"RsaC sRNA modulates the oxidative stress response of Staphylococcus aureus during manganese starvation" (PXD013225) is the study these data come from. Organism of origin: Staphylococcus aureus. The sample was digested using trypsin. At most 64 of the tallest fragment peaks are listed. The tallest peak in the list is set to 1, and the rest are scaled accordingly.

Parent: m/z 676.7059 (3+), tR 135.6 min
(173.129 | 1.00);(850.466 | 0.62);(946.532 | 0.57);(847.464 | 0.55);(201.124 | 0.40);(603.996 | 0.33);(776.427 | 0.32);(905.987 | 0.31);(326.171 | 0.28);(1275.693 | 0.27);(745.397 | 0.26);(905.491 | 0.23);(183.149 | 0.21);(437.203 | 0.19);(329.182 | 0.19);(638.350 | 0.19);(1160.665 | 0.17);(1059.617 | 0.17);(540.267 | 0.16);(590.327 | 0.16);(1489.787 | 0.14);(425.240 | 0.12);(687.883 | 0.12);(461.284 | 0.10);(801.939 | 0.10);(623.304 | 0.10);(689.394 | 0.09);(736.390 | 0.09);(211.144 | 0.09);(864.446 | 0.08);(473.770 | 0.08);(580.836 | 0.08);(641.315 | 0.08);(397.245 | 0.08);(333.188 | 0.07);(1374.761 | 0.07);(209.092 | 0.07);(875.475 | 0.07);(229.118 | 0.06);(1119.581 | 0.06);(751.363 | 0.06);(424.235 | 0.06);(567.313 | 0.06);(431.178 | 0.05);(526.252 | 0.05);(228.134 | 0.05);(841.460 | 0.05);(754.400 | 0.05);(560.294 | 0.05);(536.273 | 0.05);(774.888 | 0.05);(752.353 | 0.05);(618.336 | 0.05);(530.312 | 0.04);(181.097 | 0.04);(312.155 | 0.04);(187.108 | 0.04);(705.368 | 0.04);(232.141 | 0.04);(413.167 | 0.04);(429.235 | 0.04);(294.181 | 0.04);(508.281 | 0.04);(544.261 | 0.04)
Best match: TVQPIDVDTIVASVEKTGR
P(correct): 99%
Runners-up: -
Calculated monoisotopic mass: 2027.0899 Da
Matched intensity: 83%
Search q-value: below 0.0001
Neutral mass: 2027.096 Da
Order not shown by the fragments: T1-V2, G18-R19
Identified fragments: 173.129 = a2, 183.149 = int PI-CO, 187.108 = int SV, 201.124 = b2, 211.144 = int PI, 228.134 = int VQ, 229.118 = int ID, 232.141 = y2, 312.155 = b3-NH3, 326.171 = int PID, 329.182 = b3, 333.188 = y3, 424.235 = y8++, 425.240 = int PIDV, 429.235 = int VDTI, 431.178 = int DVDT, 461.284 = y4, 473.770 = y9++, 530.312 = y10++, 540.267 = int PIDVD, 567.313 = y16+++, 580.836 = y11++, 590.327 = y5, 638.350 = y12++, 641.315 = int PIDVDT, 687.883 = y13++, 689.394 = y6, 736.390 = b7-NH3, 745.397 = y14++, 776.427 = y7, 801.939 = y15++, 841.460 = y16-H2O++, 847.464 = y8, 850.466 = y16++, 905.491 = y17-H2O++, 905.987 = y17-NH3++, 946.532 = y9, 1059.617 = y10, 1160.665 = y11, 1275.693 = y12, 1374.761 = y13, 1489.787 = y14